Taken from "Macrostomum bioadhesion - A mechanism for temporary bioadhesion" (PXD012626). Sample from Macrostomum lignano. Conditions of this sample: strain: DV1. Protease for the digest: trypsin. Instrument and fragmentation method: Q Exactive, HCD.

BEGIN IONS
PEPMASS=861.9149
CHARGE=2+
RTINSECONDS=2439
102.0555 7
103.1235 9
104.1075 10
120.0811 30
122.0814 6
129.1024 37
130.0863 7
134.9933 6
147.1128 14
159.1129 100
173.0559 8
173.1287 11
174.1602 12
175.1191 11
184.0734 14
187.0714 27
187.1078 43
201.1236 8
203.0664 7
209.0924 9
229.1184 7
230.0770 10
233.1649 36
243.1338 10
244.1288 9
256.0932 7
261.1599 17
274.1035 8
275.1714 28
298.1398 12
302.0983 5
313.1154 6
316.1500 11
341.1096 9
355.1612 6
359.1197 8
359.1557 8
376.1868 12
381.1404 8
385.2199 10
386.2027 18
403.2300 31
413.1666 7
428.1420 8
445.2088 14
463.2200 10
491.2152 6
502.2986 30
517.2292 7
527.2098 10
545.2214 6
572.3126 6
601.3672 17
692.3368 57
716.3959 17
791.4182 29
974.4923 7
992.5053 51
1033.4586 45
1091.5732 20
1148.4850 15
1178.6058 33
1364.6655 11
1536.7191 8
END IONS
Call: SVGDGESVEFDVVQGAK (very high, 99%)
Modified residues: none; Chemical formula: C73H115N19O29; Calculated monoisotopic mass: 1721.8108 Da; Explained intensity: 66%; Bond coverage: 12 of 16; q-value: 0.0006
Annotation: {"102.0555": "imm(E)", "120.0811": "imm(F)", "129.1024": "y1-H2O", "130.0863": "y1-NH3", "147.1128": "y1", "159.1129": "a2", "173.0559": "internal-GD", "187.0714": "internal-GE", "187.1078": "b2", "201.1236": "y2-NH3", "229.1184": "internal-VE", "230.0770": "internal-GDG", "244.1288": "b3", "256.0932": "internal-GES-H2O", "274.1035": "internal-GES", "275.1714": "y3", "298.1398": "internal-ESV-H2O", "302.0983": "internal-DGE", "316.1500": "internal-ESV", "359.1197": "internal-GDGE", "359.1557": "b4", "376.1868": "internal-VEF", "385.2199": "y4-H2O", "386.2027": "y4-NH3", "403.2300": "y4", "463.2200": "internal-SVEF", "491.2152": "internal-VEFD", "502.2986": "y5", "517.2292": "a6", "527.2098": "b6-H2O", "545.2214": "b6", "601.3672": "y6", "716.3959": "y7", "974.4923": "y9-H2O", "992.5053": "y9", "1091.5732": "y10", "1178.6058": "y11", "1364.6655": "y13", "1536.7191": "y15"}